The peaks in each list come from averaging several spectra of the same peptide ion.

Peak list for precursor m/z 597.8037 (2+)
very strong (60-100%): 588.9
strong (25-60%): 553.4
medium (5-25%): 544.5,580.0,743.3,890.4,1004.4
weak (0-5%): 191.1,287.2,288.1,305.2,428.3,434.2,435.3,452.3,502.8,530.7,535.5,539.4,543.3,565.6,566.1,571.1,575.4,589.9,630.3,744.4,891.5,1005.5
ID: KGELDSLFNTA
Est. probability: 99%
Modifications: none
Elemental formula: C52H83N13O19
Monoisotopic mass: 1193.5928 Da
Bond coverage: 6 of 10
Species: Schizosaccharomyces pombe
Order not shown by the fragments: K1-D5
Marked peaks: y2 = 191.1, y3 = 305.2, b5 = 543.3, b6 = 630.3, b7 = 743.3, b8 = 890.4, b9 = 1004.4, b10^2 = 553.4, y4-18 = 434.2, b10-18^2 = 544.5, p-18^2 = 588.9, b7 13C = 744.4, b8 13C = 891.5, b9 13C = 1005.5

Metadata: The specimen is from Schizosaccharomyces pombe. Fragmentation | CID. The fragment scans are low resolution (about ±0.5 m/z).